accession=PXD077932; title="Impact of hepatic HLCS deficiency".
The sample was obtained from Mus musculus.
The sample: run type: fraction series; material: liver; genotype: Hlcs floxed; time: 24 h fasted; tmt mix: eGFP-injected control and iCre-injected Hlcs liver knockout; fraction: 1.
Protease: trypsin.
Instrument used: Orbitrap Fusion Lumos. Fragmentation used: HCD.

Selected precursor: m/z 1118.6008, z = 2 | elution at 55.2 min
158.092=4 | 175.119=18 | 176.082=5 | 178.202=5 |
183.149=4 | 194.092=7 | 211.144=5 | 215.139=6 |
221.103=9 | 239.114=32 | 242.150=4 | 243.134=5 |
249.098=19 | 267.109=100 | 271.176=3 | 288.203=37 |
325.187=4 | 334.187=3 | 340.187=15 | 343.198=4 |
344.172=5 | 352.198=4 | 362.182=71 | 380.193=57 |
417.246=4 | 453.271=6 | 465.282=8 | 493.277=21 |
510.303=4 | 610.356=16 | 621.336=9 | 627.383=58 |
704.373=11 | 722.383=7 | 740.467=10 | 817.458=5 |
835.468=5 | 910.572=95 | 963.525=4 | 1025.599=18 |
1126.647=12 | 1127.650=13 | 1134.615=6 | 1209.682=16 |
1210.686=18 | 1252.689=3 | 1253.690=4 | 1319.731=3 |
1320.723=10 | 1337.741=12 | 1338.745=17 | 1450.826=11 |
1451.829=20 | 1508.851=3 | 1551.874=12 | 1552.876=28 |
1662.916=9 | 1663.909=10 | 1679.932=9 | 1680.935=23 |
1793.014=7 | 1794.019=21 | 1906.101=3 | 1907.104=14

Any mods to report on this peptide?
Affirmative: oxidation on M9.

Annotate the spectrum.
y1-NH3: 158.09
y1: 175.12
int IP-CO: 183.15
int IP: 211.14
int TL: 215.14
a2: 239.11
int IQ: 242.15
int EI: 243.13
b2-H2O: 249.10
b2: 267.11
y2-NH3: 271.18
y2: 288.20
int IQT-H2O: 325.19
int PLE: 340.19
int IQT: 343.20
a3: 352.20
b3-H2O: 362.18
b3: 380.19
y3: 417.25
int IPLE: 453.27
a4: 465.28
b4: 493.28
y5-NH3: 610.36
b5: 621.34
y5: 627.38
b6-H2O: 704.37
b6: 722.38
y6: 740.47
b7-H2O: 817.46
b7: 835.47
y8: 910.57
b8: 963.53
y9: 1025.60
y10: 1126.65
y10 iso1: 1127.65
y11-CH4SO: 1209.68
y11-CH4SO iso1: 1210.69
y12-CH4SO: 1337.74
y12-CH4SO iso1: 1338.75
y13-CH4SO: 1450.83
y14-CH4SO: 1551.87
y15-CH4SO: 1679.93
y16-CH4SO: 1793.01
y17-CH4SO: 1906.10

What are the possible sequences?
HEIIQTLQM(ox)TDGLIPLEIR - 99%

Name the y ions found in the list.
y1, y2, y3, y5, y6, y8, y9 and y10.

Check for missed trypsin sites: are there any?
None present.